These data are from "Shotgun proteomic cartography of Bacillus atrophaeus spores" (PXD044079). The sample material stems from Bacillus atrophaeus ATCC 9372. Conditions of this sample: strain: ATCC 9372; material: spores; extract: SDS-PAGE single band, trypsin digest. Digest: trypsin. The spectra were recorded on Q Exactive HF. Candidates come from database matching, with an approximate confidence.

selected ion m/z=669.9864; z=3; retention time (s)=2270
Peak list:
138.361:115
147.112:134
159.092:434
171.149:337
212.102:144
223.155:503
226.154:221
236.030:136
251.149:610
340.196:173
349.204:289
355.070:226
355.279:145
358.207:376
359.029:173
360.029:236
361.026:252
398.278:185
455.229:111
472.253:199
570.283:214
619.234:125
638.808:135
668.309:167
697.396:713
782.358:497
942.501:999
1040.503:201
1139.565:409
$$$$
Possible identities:
1. HLGC(+57.02)TVNWNNDPKNPNK (prob. 99%)
Mods: carbamidomethylation on C4 | Theoretical neutral mass: 2006.9381 Da | Error: -0.4 ppm | Explained intensity: 55% | Cleavages seen: 8 of 16 | Source protein: Menaquinol:cytochrome c oxidoreductase (Iron-sulfur subunit) (BATR1942_09150, A0ABM5LY30) | Protein's organism: Bacillus atrophaeus | Precursor neutral mass: 2006.937 Da | Order not shown by the fragments: H1-L2, G3-V6, N9-D11, P12-K13, P15-N16
Annotated peaks:
y_1+ 147.11
imm. W 159.09
NP internal 212.10
a_2+ 223.16
PK internal 226.15
b_2+ 251.15
y_3-H2O+ 340.20
y_6++ 349.20
y_3+ 358.21
y_4+ 472.25
b_6+ 668.31
y_6+ 697.40
b_7+ 782.36
y_9+ 1040.50